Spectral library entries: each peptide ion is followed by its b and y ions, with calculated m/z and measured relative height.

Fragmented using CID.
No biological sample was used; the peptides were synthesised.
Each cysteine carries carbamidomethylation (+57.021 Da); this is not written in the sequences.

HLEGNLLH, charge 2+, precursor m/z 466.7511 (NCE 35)
156.077,55% "y1"
219.111,1% "b4^2"
248.648,1% "y4^2"
251.150,55% "b2"
269.161,8% "y2"
332.674,2% "b6^2"
341.680,1% "y6^2"
380.193,6% "b3"
382.245,4% "y3"
389.216,2% "b7^2"
398.222,3% "y7^2"
437.214,4% "b4"
551.257,5% "b5"
553.309,15% "y5"
664.341,28% "b6"
682.352,60% "y6"
777.425,100% "b7"
795.436,23% "y7"

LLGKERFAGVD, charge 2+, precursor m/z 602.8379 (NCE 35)
227.175,10% "b2"
361.172,18% "y4"
397.196,5% "y7^2"
412.292,5% "b4"
422.756,10% "b7^2"
458.274,13% "b8^2"
461.243,8% "y8^2"
486.785,10% "b9^2"
489.754,85% "y9^2"
508.240,5% "y5"
536.319,100% "b10^2"
541.334,8% "b5"
546.296,46% "y10^2"
664.341,13% "y6"
697.436,5% "b6"
793.384,36% "y7"
844.504,10% "b7"
915.541,10% "b8"
972.562,5% "b9"
978.500,44% "y9"

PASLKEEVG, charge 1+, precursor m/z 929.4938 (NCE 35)
369.213,2% "b4"
497.308,7% "b5"
561.288,3% "y5"
626.351,4% "b6"
674.372,3% "y6"
755.393,27% "b7"
761.404,4% "y7"
854.462,100% "b8"

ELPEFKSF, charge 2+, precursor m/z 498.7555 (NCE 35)
166.086,17% "y1"
243.134,14% "b2"
253.118,4% "y2"
329.166,4% "y5^2"
377.692,100% "y6^2"
381.213,16% "y3"
416.216,19% "b7^2"
434.234,1% "y7^2"
469.229,3% "b4"
528.282,6% "y4"
616.298,2% "b5"
657.324,4% "y5"
754.377,37% "y6"
831.425,24% "b7"

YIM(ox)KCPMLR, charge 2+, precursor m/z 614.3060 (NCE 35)
175.119,1% "y1"
258.652,1% "y4^2"
276.646,14% "b4^2"
277.155,11% "b2"
288.203,2% "y2"
338.667,1% "y5^2"
402.715,3% "y6^2"
419.243,3% "y3"
424.190,27% "b3"
470.708,2% "b7^2"
476.232,100% "y7^2"
516.296,58% "y4"
527.250,2% "b8^2"
532.774,14% "y8^2"
552.285,9% "b4"
676.327,86% "y5"
712.316,17% "b5"
804.422,57% "y6"
809.368,1% "b6"
940.409,2% "b7"
951.457,28% "y7"
1053.493,7% "b8"

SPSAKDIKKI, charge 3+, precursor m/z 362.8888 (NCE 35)
185.092,5% "b2"
251.192,100% "y4^2"
260.197,2% "y2"
308.705,2% "y5^2"
343.161,3% "b4"
388.292,11% "y3"
408.271,3% "y7^2"
414.235,1% "b8^2"
451.787,30% "y8^2"
471.256,2% "b5"
478.282,5% "b9^2"
500.314,10% "y9^2"
501.376,2% "y4"
586.283,26% "b6"